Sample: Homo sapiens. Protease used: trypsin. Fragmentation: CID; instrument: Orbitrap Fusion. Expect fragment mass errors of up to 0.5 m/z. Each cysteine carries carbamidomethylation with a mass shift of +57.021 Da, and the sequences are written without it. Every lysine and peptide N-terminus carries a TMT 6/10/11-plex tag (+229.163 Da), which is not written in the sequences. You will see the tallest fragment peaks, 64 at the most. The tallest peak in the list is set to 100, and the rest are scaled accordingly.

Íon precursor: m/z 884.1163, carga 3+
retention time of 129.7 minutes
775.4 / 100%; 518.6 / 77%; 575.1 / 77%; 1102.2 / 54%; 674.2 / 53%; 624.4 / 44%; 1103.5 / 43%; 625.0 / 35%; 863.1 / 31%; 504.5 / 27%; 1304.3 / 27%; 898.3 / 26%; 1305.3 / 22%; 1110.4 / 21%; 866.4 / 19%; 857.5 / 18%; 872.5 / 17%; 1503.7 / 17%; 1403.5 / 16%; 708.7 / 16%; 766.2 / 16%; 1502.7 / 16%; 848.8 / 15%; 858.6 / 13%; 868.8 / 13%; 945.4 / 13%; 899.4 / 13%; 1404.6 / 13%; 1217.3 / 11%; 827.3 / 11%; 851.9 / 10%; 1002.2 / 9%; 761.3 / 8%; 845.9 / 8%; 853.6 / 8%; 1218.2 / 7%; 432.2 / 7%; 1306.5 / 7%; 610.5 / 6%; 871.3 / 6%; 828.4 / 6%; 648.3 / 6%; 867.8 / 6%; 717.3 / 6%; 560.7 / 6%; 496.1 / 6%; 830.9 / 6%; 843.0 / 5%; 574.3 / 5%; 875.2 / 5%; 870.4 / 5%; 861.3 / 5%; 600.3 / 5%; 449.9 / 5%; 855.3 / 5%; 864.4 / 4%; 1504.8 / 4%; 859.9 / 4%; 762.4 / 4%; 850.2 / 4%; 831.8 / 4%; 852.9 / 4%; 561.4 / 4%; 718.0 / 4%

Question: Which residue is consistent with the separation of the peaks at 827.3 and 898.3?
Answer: The step is 71.0; alanine (A) has residue mass 71.0 and matches it.

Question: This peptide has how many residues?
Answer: Its length is 21 residues.

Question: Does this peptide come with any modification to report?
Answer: No, none to report.

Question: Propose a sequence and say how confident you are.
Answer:
  LQELNAHIVVSDPEDITDCPR	99%

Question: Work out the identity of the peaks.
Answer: 648.3 (y5), 761.3 (y6), 1102.2 (y9), 1217.3 (y10), 1304.3 (y11), 1403.5 (y12), 1502.7 (y13), 827.3 (b5), 898.3 (b6), 518.6 (b7++), 575.1 (b8++), 624.4 (b9++), 674.2 (b10++), 717.3 (b11++), 775.4 (b12++), 945.4 (b15++), 1002.2 (b16++), 1110.4 (b18++), 867.8 (y15-H2O++), 708.7 (b11-NH3++ or b11-H2O++), 766.2 (b12-NH3++ or b12-H2O++), 762.4 (y6 iso1), 828.4 (b5 iso1), 899.4 (b6 iso1), 1218.2 (y10 iso1), 1305.3 (y11 iso1), 1404.6 (y12 iso1), 1503.7 (y13 iso1)

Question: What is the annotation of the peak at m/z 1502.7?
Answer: At m/z 1502.7 the ion is y13, which denotes the last 13 residues (VVSDPEDITDCPR), charge 1+.

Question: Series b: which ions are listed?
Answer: b5, b6, b7, b8, b9, b10, b11, b12, b15, b16 and b18.

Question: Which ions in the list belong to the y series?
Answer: y5, y6, y9, y10, y11, y12 and y13.

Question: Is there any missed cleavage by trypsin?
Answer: Zero.